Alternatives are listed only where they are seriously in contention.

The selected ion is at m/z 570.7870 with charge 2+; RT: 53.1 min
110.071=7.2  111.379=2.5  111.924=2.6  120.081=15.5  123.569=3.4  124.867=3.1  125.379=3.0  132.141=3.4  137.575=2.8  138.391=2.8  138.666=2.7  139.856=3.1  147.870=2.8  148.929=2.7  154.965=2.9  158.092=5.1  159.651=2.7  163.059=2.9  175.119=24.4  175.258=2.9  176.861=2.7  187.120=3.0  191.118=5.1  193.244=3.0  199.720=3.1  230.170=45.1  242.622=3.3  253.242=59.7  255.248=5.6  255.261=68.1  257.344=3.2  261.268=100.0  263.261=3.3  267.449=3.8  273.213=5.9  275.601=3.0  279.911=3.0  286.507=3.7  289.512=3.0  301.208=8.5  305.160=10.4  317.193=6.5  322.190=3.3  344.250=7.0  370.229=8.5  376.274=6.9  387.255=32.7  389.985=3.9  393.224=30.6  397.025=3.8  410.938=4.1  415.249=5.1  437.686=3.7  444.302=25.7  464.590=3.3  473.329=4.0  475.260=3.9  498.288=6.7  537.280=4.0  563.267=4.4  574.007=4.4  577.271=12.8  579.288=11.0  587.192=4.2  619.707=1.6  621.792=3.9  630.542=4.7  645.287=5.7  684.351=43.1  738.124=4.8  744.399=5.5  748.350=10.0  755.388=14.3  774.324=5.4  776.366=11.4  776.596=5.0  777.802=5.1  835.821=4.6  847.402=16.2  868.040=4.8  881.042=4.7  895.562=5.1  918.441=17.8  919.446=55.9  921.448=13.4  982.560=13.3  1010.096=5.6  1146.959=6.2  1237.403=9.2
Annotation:
  175.119 y1
  322.190 y2
  393.224 y3
  579.288 y5
  301.208 b1
  415.249 b2
  748.350 b5
  158.092 y1-NH3
  305.160 y2-NH3
  776.366 y7-CH4SO
  498.288 b3-CH4SO
  684.351 b5-CH4SO
  755.388 b6-CH4SO
  273.213 a1
  387.255 a2
  120.081 Imm-F
  230.170 tag ion
Best hit: (tmt)-ANM(ox)ADAFR (confident)
Formula: C45[13C]4H78N13[15N]O15S | Monoisotopic mass: 1139.5596 Da | Mass error: -0.2 ppm | Backbone bonds with an ion: 6 of 7 | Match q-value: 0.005 | Source protein: Collagen, type VI, alpha (MGAL_10B022863, A0A8B6H779) | Taxon: Mytilus galloprovincialis | Neutral mass: 1139.559 Da

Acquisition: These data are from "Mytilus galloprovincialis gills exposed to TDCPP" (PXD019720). Origin (species): Mytilus galloprovincialis. The proteins were cleaved with trypsin. MS/MS acquired on LTQ Orbitrap Elite.